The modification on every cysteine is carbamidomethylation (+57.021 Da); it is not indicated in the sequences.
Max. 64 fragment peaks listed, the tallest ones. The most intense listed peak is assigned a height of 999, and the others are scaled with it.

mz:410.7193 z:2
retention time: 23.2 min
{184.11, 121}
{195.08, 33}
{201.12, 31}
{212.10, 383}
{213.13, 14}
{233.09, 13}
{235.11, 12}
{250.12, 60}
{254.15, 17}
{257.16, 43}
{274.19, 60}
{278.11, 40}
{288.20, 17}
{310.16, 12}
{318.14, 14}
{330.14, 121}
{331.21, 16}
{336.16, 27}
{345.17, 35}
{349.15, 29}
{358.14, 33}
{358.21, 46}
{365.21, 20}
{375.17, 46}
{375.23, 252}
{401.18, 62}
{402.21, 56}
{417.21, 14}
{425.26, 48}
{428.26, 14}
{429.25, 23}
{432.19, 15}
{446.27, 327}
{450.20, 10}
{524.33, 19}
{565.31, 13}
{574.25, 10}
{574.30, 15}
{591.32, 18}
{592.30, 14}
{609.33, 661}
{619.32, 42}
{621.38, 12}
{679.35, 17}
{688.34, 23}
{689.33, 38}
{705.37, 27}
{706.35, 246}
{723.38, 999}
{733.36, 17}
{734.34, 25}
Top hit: PNYATVR
ID confidence: 99%
Close rivals: none found
Molecular formula: C36H57N11O11
Precursor mass error: +0.2 ppm
Matched intensity: 85%
Cleavages seen: 5 of 6
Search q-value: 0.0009
Neutral mass: 819.424 Da
Specificity: one end was not made by the enzyme
Stretches of unproven order: V6-R7
Ion assignments:
  184.11 a2
  195.08 b2-NH3
  201.12 internal TV
  212.10 b2
  235.11 internal YA
  250.12 internal NY-CO
  257.16 y2-NH3
  274.19 y2
  278.11 internal NY
  318.14 internal YAT-H2O
  336.16 internal YAT
  349.15 internal NYA
  358.14 b3-NH3
  358.21 y3-NH3
  375.17 b3
  375.23 y3
  402.21 precursor-NH3²⁺
  428.26 y4-H2O
  429.25 y4-NH3
  446.27 y4
  450.20 internal NYAT
  591.32 y5-H2O
  592.30 y5-NH3
  609.33 y5
  705.37 y6-H2O
  706.35 y6-NH3
  723.38 y6

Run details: Sample origin: Thermochaetoides thermophila. Conditions of this sample: material: purified mitochondrial complex I. Proteolytic enzyme: trypsin. Recorded with HCD fragmentation (instrument: Orbitrap Fusion Lumos).